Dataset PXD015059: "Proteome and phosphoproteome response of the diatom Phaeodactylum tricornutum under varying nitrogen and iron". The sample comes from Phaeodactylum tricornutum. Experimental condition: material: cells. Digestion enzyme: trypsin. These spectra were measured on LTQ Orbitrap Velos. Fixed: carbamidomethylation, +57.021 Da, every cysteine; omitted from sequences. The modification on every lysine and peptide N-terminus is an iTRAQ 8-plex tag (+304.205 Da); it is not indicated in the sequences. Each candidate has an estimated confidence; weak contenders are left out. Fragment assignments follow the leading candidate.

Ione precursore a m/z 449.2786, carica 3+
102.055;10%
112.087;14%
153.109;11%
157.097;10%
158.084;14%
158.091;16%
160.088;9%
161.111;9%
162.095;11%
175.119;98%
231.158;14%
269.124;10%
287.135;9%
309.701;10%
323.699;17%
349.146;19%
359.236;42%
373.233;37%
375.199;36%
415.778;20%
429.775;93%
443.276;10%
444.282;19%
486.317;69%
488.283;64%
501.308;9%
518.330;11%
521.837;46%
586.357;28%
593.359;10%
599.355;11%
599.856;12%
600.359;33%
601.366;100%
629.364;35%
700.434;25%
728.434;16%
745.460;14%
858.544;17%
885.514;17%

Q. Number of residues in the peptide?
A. Length: 9 residues.

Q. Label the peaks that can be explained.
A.
y1: 175.12
y3: 375.20
y4: 488.28
y5: 601.37
y6: 700.43
y8: 885.51
b1^2+: 231.16
b2: 518.33
b3^2+: 323.70
b4: 745.46
b4^2+: 373.23
b5: 858.54
b5^2+: 429.78
b6^2+: 486.32
b7^2+: 521.84
b8^2+: 586.36
y1-NH3: 158.09
y2-NH3: 287.14
b2-NH3: 501.31
b3-NH3: 629.36
b4-NH3: 728.43
parent-H2O^3+: 443.28
imm(E): 102.06
imm(R-NH3): 112.09

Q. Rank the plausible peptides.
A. RGQVLLAER
How sure: 99%

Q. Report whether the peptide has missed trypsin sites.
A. 1 altogether: after R1.

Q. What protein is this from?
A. Uncharacterized protein (PTTT1_LOCUS47793, A0A8J9SHY6), residues 178 to 186.